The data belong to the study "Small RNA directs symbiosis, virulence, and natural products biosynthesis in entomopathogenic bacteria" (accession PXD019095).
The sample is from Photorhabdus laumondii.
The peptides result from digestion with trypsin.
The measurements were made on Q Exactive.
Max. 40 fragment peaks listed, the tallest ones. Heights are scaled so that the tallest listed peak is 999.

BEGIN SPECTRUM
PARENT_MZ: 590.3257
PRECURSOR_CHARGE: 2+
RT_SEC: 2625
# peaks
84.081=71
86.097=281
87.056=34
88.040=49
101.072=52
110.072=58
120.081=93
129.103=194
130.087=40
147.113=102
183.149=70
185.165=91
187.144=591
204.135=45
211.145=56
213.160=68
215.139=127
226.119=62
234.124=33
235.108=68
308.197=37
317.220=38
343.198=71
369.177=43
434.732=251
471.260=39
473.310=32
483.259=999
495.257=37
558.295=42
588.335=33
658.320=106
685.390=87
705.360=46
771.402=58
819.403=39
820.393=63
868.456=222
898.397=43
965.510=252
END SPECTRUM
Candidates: {"TIPPIYSFNK": "confident, 99%"}
Mods: none; Matched intensity: 83%; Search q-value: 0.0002; Precursor neutral mass: 1178.637 Da
Matched peaks:
y8++ 483.259
a2+ 187.144
imm(L/I) 86.097
y8+ 965.510
y7++ 434.732
y7+ 868.456
y1-H2O+ 129.103
b2+ 215.139
y5+ 658.320
y1+ 147.113
imm(F) 120.081
b6+ 685.390
imm(K-NH3) 84.081
int IP-CO 183.149
int SF 235.108
y6+ 771.402
int IP 211.145
int PPIYSF 705.360
int PPIYS 558.295
y1-NH3+ 130.087
int PPIY 471.260
y4+ 495.257
int IPP 308.197
imm(N) 87.056